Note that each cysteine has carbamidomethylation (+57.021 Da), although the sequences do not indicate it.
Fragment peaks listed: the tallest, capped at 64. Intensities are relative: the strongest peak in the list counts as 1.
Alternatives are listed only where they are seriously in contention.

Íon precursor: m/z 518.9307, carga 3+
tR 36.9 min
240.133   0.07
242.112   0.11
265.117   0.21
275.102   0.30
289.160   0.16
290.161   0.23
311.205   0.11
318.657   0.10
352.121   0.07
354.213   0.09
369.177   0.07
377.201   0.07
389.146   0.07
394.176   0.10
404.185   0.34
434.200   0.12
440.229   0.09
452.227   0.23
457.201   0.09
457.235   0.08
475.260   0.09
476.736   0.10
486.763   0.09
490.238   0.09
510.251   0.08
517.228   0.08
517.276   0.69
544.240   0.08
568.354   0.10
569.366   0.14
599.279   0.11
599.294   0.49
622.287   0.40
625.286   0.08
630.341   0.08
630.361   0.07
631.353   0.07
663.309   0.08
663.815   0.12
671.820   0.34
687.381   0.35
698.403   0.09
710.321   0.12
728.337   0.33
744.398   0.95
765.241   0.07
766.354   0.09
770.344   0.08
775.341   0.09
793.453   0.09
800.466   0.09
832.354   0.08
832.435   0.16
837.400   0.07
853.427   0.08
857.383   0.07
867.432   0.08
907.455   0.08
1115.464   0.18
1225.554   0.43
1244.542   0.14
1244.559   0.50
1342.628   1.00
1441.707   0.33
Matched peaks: 289.16 [y2], 452.23 [y3], 569.37 [b5], 599.29 [y4], 622.29 [y9²⁺], 663.31 [y10-NH3²⁺], 663.82 [y10-NH3²⁺ iso1], 671.82 [y10²⁺], 698.40 [b6], 710.32 [y5-H2O], 728.34 [y5], 857.38 [y6], 1115.46 [y8], 1225.55 [y9-H2O], 1342.63 [y10], 1441.71 [y11]
Hits:
1) IVVKEEEEFYNR	0.99
PTMs: none; Formula: C70H107N17O23; Backbone bonds with an ion: 10 of 11; Protein's organism: Flavobacterium johnsoniae; Order not fixed by the main ion series: N11-R12
Looks chimeric with: EYGGLLDNR/2 at m/z 518.75, with 517.28 [y4], 630.36 [y5], 687.38 [y6], 744.40 [y7]

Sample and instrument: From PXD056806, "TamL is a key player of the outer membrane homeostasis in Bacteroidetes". Sampled organism(s): Flavobacterium johnsoniae. Experimental condition: medium: CYE medium. Proteolysis: trypsin. Source instrument: timsTOF Pro.